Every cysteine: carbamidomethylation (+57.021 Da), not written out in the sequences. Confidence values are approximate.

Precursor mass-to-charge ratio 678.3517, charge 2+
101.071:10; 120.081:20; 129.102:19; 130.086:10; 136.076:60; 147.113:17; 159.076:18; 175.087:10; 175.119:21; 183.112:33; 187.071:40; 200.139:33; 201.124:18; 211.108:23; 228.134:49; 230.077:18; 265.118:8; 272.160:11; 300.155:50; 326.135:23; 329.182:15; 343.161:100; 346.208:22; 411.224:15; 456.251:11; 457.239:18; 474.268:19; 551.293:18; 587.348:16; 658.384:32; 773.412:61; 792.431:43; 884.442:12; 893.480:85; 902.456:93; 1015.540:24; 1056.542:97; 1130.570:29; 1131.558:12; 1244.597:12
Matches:
#1 DAIYTIQYNVR | 99%
Molecular formula: C61H94N16O19
Calculated mass: 1354.6881 Da
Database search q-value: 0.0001
Stretches of unproven order: D1-A2, I6-Q7, Y8-V10
Peak assignments: 101.071 = immonium Q; 136.076 = immonium Y; 159.076 = a2; 175.119 = y1; 187.071 = b2; 272.160 = a3; 300.155 = b3; 551.293 = y4; 792.431 = y6; 893.480 = y7; 1056.542 = y8

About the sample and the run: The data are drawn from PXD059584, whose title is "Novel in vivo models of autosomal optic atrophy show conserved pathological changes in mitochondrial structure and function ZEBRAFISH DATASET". Taxonomy: Danio rerio. The sample: material: larval heads. Protease used: trypsin. What were the spectra measured on? Q Exactive. Charge deconvolution was applied to those fragments whose charge was readable.